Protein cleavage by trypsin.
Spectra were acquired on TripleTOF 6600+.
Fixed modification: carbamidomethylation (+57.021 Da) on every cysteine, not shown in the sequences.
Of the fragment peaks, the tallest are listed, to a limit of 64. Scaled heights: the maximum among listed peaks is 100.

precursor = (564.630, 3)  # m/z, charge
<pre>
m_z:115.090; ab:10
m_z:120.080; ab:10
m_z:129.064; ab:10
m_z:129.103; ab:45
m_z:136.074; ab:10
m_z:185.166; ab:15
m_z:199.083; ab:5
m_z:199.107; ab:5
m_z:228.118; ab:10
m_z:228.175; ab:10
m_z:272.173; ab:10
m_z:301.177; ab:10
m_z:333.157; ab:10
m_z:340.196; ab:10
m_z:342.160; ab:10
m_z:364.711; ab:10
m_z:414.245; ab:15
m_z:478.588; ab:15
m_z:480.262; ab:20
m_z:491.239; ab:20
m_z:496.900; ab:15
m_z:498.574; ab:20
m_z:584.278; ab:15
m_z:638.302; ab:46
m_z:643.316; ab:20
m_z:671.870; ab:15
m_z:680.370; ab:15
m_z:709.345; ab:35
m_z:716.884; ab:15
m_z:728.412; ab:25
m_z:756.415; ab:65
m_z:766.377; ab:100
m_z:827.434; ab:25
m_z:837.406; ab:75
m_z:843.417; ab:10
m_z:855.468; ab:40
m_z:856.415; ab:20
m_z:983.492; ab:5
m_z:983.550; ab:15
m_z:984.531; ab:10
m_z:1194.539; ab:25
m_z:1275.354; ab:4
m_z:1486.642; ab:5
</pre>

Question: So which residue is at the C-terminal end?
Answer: The residue is lysine (K).

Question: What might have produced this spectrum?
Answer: LSAHAIYVAGAFTGGEK
Probability correct: 0.98

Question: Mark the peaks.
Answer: 120.080 is imm(F) | 129.064 is internal-AG | 129.103 is y1-H2O | 136.074 is imm(Y) | 480.262 is b5 | 491.239 is y5 | 638.302 is y6 | 680.370 is b14++ | 709.345 is y7 | 728.412 is a7 | 756.415 is b7 | 766.377 is y8 | 837.406 is y9 | 855.468 is b8 | 983.550 is b10

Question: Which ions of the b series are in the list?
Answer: b5, b7, b8, b10 and b14.